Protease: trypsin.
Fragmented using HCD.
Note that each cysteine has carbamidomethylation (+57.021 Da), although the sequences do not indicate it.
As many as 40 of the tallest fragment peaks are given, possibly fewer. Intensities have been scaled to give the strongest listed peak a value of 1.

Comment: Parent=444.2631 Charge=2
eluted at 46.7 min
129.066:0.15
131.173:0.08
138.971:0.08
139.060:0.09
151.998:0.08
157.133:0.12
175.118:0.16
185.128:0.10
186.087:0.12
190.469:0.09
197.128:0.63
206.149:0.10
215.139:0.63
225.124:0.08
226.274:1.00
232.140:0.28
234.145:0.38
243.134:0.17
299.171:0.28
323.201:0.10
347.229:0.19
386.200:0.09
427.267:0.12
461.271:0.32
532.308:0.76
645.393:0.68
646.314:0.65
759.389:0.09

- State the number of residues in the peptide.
  Residues: 8.

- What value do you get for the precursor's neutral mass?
  886.512 Da, i.e. (m/z − 1.00728) × 2.

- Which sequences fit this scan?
  * EIIANLSK - confident

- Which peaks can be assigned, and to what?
  157.133: IA-28 internal | 185.128: IA internal | 186.087: AN internal | 215.139: a2 | 225.124: b2-18 | 234.145: y2 | 243.134: b2 | 299.171: IAN internal | 323.201: y6^2 | 347.229: y3 | 386.200: ANLS internal | 461.271: y4 | 532.308: y5 | 645.393: y6